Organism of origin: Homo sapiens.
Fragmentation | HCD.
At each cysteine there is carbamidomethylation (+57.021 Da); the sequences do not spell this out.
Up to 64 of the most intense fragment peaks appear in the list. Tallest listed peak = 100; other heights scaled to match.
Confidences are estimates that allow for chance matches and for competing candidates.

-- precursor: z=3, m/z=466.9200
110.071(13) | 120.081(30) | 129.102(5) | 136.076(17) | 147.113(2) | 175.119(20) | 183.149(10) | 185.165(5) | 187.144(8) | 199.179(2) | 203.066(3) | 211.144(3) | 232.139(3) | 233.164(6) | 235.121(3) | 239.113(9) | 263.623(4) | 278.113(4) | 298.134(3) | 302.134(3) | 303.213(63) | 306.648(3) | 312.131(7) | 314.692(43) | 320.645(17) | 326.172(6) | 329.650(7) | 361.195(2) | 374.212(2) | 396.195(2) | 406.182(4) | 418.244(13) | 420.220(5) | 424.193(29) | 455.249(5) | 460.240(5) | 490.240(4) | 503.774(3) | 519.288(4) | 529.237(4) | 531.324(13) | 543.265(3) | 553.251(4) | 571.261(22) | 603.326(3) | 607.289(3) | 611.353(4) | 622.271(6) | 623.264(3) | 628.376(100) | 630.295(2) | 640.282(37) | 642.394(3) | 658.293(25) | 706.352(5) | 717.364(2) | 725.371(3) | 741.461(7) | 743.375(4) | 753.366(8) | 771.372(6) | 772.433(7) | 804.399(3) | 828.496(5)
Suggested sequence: HTGQFSLPIDKR 99%
Mods: none
Calculated mass: 1397.7415 Da
Precursor error: -2.4 ppm
Share of listed intensity explained: 77%
From protein: N-acetylglucosamine-6-sulfatase (GNS, P15586)
Taxon: Homo sapiens
Observed mass: 1397.738 Da
Order taken from the database: H1-T2, G3-Q4
Ions assigned: 110.071 [imm H] | 120.081 [imm F] | 175.119 [y1] | 183.149 [LP-CO internal] | 211.144 [LP internal] | 239.113 [b2] | 303.213 [y2] | 314.692 [y5^2+] | 320.645 [b6-H2O^2+] | 326.172 [PID internal] | 329.650 [b6^2+] | 396.195 [a4] | 406.182 [b4-H2O] | 418.244 [y3] | 424.193 [b4] | 531.324 [y4] | 543.265 [a5] | 553.251 [b5-H2O] | 571.261 [b5] | 611.353 [y5-NH3] | 628.376 [y5] | 630.295 [a6] | 640.282 [b6-H2O] | 658.293 [b6] | 741.461 [y6] | 753.366 [b7-H2O] | 771.372 [b7] | 828.496 [y7]